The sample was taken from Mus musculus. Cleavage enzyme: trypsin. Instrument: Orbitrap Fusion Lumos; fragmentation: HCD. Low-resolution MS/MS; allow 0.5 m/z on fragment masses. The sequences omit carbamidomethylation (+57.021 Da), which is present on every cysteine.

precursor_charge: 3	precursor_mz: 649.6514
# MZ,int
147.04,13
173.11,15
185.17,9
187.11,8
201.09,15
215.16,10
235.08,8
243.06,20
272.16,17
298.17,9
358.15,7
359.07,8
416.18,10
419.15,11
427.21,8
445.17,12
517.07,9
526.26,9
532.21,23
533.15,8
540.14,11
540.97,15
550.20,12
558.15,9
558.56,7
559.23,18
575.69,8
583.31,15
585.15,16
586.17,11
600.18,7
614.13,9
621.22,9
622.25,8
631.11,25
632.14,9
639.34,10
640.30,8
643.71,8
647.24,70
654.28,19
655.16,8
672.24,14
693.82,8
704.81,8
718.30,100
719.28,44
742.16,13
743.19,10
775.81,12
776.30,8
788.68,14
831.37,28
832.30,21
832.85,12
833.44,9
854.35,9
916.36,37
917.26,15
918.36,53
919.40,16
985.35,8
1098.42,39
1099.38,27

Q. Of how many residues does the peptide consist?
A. Residue count: 17.

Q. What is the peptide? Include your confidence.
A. IEDSINEDLSLADLM[+15.9949]PR (99%)

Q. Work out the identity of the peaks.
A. {"y6+": 718.30, "y5+": 647.24, "y8+": 918.36, "y6+ isotope": 719.28, "b10-H2O+": 1098.42, "b8+": 916.36, "y7+": 831.37, "b10-H2O+ isotope": 1099.38, "y4+": 532.21, "b2+": 243.06, "b6-H2O+": 654.28, "b10++": 559.23, "y2+": 272.16, "y8+ isotope": 919.40, "b6+": 672.24, "b4+": 445.17, "b5-H2O+": 540.14, "y3+": 419.15, "y7++": 416.18, "a2+": 215.16, "b5+": 558.15, "y4+ isotope": 533.15, "b6-H2O+ isotope": 655.16, "b4-H2O+": 427.21, "precursor-H2O+++": 643.71, "b3+": 358.15}

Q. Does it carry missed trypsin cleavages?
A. No.

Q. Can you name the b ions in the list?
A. b2, b3, b4, b5, b6, b8 and b10.

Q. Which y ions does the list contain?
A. y2, y3, y4, y5, y6, y7 and y8.